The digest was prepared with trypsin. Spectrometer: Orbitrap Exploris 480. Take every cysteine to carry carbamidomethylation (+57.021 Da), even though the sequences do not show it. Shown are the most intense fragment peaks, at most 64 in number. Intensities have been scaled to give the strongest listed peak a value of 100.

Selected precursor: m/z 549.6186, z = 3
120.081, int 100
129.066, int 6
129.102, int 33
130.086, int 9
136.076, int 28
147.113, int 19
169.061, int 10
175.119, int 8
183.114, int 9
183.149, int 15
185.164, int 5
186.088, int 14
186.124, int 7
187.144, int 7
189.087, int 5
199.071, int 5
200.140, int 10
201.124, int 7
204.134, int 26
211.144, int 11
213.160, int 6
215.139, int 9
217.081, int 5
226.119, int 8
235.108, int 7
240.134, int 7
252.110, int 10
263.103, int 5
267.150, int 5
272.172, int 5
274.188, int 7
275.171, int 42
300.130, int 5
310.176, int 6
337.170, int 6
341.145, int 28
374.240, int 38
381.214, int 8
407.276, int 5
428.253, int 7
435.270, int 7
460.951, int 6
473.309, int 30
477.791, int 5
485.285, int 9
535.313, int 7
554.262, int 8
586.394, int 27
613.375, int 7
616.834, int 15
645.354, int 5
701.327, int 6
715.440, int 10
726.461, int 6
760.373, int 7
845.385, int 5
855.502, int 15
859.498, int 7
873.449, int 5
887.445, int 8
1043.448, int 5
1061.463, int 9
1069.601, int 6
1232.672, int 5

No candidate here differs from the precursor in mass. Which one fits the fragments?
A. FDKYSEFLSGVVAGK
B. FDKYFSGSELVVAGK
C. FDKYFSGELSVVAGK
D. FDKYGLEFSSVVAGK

FDKYFSGSELVVAGK, option B.

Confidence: 99%
Explained peaks: imm. F at 120.081, int AG at 129.066, y(1)-H2O at 129.102, y(1)-NH3 at 130.086, imm. Y at 136.076, y(1) at 147.113, int LV-CO at 185.164, y(2)-H2O at 186.124, int SE-CO at 189.087, int SE-H2O at 199.071, y(2) at 204.134, int LV at 213.160, int SE at 217.081, a(2) at 235.108, b(2) at 263.103, y(3) at 275.171, y(4) at 374.240, y(5) at 473.309, b(4) at 554.262, y(6) at 586.394, b(5) at 701.327, y(7) at 715.440, b(7) at 845.385, y(9) at 859.498, b(9)-H2O at 1043.448, b(9) at 1061.463
Probable co-eluting peptide: GQNIYDVELKVNPR, 3+, precursor 548.96. Ions: y(1) at 175.119, b(2) at 186.088, y(2) at 272.172, b(3) at 300.130, y(4) at 485.285, y(5) at 613.375, y(6) at 726.461, y(7) at 855.502, y(9) at 1069.601, y(10) at 1232.672